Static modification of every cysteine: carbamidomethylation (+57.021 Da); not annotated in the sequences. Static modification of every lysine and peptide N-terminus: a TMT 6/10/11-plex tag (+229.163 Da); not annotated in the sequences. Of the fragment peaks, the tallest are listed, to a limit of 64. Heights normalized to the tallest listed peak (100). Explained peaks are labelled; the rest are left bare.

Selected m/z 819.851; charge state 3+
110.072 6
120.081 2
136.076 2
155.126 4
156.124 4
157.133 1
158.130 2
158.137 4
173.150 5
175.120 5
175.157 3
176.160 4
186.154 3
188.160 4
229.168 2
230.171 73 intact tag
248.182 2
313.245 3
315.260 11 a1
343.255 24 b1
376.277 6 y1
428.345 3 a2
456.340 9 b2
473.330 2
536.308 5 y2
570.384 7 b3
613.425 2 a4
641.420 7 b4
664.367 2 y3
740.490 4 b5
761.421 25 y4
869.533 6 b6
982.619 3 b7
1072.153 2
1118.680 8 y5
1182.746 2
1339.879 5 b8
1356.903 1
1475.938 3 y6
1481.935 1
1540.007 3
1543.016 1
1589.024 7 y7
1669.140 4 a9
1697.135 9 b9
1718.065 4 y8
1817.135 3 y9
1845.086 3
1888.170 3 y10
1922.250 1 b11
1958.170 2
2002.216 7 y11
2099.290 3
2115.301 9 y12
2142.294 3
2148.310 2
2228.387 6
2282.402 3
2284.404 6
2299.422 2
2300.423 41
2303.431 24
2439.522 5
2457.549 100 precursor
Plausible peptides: {"LINAVELKKPQCK": "99%"}
Elemental formula: C100[13C]16H201N23[15N]4O27S; Intensity explained: 67%; Bonds covered: 12 of 12; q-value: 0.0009; Protein match: Methionine--tRNA ligase, cytoplasmic (MARS1, P56192); Location: 424-436; Taxon: Homo sapiens; Measured neutral mass: 2456.531 Da; Residues whose order the peaks leave open: none

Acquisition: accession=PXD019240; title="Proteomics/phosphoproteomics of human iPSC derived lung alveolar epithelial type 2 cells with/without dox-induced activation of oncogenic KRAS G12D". The material is from Homo sapiens. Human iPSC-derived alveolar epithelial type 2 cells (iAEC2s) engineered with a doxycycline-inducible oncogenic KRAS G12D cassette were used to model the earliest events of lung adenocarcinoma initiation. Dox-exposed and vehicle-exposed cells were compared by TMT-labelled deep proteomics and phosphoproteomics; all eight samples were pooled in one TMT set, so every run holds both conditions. Sample details: strain: iPSC line with NKX2-1 GFP and SFTPC tdTomato reporters; material: iPSC-derived alveolar epithelial type 2 cells; genotype: doxycycline-inducible KRAS G12D in AAVS1; extract: whole proteome; tmt mix: doxycycline vs vehicle. The proteins underwent trypsin digestion. Mass spectrometer used: Q Exactive HF-X. The peak lists were processed by MaxQuant, which moves fragments of known charge to their 1+ m/z.